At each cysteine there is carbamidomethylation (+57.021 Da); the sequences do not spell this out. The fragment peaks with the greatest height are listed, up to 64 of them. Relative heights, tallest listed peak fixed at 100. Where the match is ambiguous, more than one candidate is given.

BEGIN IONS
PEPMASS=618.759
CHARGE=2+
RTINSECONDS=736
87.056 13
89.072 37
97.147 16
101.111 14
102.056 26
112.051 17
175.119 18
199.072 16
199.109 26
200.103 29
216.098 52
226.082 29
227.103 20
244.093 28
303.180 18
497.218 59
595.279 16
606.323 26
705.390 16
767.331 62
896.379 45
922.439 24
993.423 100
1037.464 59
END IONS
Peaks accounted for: 175.119 y1, 303.180 y2, 595.279 y4, 767.331 y6, 896.379 y7, 993.423 y8, 497.218 y8^2, 244.093 b2, 226.082 b2-18, 87.056 a1, 216.098 a2, 199.109 int EP-28, 227.103 int EP, 102.056 immonium E
First choice: NEPEGDYEQR 0.99
Mods: none
Elemental formula: C50H73N15O22
Monoisotopic mass: 1235.5055 Da
Explained intensity: 67%
Protein: Nitrite/sulfite reductase, hemoprotein beta-component, ferrodoxin domain protein (Pden_0655, A1AZS3)
Taxon: Paracoccus denitrificans
Observed mass: 1235.503 Da
Stretches of unproven order: N1-E2, G5-D6, Y7-E8
Probable co-eluting peptide: AQDGCVTATASR (2+, m/z 618.79): 200.103 b2, 606.323 y6, 705.390 y7, 922.439 y9, 1037.464 y10

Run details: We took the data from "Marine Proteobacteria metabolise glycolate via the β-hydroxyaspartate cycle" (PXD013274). The analysed material came from Paracoccus denitrificans PD1222. The sample: strain: PD1222; material: cells; time: mid-exponential phase; extract: SDS lysate, tryptic peptides (SP3). Digestion protease: trypsin. Run on Q Exactive.